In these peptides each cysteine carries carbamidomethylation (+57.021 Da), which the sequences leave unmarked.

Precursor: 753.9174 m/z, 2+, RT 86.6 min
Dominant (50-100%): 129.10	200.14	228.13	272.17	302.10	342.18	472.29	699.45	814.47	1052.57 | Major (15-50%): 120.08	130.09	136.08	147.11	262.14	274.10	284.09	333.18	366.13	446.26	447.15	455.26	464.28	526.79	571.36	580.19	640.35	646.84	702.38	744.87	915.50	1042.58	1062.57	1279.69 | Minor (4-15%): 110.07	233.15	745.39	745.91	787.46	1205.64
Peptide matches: {"NINIHQLEVLADK": "99%"}
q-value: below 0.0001
Protein match: Vitellogenin (NEMVEDRAFT_v1g205229, A7S177)
Protein positions: 143-155
Protein's organism: Nematostella vectensis
Precursor neutral mass: 1505.820 Da
Residues whose order the peaks leave open: N1-I2, H5-Q6, L7-V9
Labelled peaks:
  147.11 y1+ +K
  262.14 y2+ +D
  333.18 y3+ +A
  446.26 y4+ +L
  787.46 y7+ +LEV
  1052.57 y9+ +HQ
  526.79 y9++
  1279.69 y11+ +NI
  640.35 y11++
  228.13 b2+ +NI
  342.18 b3+ +N
  455.26 b4+ +I
  129.10 y1-H2O+
  130.09 y1-NH3+
  200.14 a2+
  110.07 immonium H

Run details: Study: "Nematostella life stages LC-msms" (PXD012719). The sample originates from Nematostella vectensis. Peptides were produced with trypsin as the protease. The peptide ions were fragmented by HCD; the mass spectrometer was Q Exactive.